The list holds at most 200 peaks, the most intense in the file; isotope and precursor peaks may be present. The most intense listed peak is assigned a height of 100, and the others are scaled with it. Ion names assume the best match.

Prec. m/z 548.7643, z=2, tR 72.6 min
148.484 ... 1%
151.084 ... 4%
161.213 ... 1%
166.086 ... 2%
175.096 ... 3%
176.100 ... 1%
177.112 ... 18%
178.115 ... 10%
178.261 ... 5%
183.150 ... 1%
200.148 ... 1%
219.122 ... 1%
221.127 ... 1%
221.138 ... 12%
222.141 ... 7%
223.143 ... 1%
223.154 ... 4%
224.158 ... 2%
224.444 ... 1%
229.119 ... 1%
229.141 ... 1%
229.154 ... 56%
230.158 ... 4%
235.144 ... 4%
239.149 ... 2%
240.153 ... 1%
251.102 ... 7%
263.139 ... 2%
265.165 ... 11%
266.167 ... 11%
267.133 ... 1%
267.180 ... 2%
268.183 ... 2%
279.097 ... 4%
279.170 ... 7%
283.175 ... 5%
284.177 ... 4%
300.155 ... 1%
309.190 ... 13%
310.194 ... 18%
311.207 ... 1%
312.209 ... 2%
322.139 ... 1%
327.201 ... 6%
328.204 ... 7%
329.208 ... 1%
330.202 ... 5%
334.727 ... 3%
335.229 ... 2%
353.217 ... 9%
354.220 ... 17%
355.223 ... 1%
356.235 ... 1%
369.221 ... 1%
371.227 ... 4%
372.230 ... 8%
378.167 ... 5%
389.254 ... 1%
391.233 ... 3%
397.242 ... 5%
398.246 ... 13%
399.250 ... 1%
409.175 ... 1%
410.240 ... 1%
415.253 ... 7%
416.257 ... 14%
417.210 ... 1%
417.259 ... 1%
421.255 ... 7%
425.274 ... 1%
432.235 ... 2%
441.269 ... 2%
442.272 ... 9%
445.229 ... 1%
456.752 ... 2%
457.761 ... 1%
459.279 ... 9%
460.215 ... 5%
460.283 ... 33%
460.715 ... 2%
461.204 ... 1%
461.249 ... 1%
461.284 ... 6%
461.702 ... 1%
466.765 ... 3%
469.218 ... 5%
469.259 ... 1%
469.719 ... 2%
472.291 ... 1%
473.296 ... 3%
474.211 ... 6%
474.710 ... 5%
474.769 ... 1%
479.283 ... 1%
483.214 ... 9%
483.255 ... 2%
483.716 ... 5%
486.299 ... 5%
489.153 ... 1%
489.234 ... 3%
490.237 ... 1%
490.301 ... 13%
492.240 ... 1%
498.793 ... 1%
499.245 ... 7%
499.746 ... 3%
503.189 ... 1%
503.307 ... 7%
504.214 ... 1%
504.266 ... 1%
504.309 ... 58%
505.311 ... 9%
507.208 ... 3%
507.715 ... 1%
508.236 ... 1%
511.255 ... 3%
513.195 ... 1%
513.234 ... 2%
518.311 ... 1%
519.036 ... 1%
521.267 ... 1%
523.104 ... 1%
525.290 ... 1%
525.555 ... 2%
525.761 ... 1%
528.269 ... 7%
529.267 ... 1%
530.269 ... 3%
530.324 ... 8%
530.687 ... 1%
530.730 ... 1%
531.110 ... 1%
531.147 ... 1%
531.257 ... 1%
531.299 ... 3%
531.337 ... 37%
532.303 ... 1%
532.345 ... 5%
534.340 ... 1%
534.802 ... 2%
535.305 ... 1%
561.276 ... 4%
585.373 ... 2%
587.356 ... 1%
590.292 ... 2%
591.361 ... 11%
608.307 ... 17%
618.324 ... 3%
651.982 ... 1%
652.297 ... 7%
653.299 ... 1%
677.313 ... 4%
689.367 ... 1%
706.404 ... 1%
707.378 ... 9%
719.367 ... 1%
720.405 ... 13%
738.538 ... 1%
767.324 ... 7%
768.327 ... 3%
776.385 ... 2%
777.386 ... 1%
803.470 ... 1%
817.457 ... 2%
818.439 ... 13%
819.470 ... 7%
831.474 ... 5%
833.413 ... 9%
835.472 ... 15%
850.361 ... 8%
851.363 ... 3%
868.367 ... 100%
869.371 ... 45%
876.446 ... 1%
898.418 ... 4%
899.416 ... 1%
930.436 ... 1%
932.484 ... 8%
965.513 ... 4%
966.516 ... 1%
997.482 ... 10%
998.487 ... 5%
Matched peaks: 183.15 = a2 | 229.15 = y2 | 230.16 = y2 isotope | 330.20 = y3 | 445.23 = y4 | 489.23 = b4 | 490.24 = b4 isotope | 652.30 = b5 | 653.30 = b5 isotope | 767.32 = b6 | 768.33 = b6 isotope | 850.36 = b7-H2O | 851.36 = b7-H2O isotope | 868.37 = b7 | 869.37 = b7 isotope
First choice: LPDYYDTPL
P(correct): 0.98
Formula: C52H73N9O17
Explained intensity: 24%
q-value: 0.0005
Source protein: PH domain leucine-rich repeat-containing protein phosphatase 1 (PHLPP1, O60346)
Location: 1709-1717
Order not shown by the fragments: L1-Y4, P8-L9
Another precursor seems to contribute: DYVEGLRVF, 2+, precursor 549.29. Ions: 166.09 = y1 | 279.10 = b2 | 378.17 = b3 | 421.26 = y3 | 507.21 = b4 | 534.34 = y4 | 591.36 = y5 | 677.31 = b6 | 720.41 = y6 | 819.47 = y7 | 833.41 = b7 | 932.48 = b8

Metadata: This one is from Homo sapiens. Conditions of this sample: material: brain tumor tissue; clinical group: medulloblastoma; extract: HLA class I immunoprecipitation (W6/32). Protease digestion: not performed. The fragmentation method was CID, and the measurements were made on Orbitrap Fusion Lumos.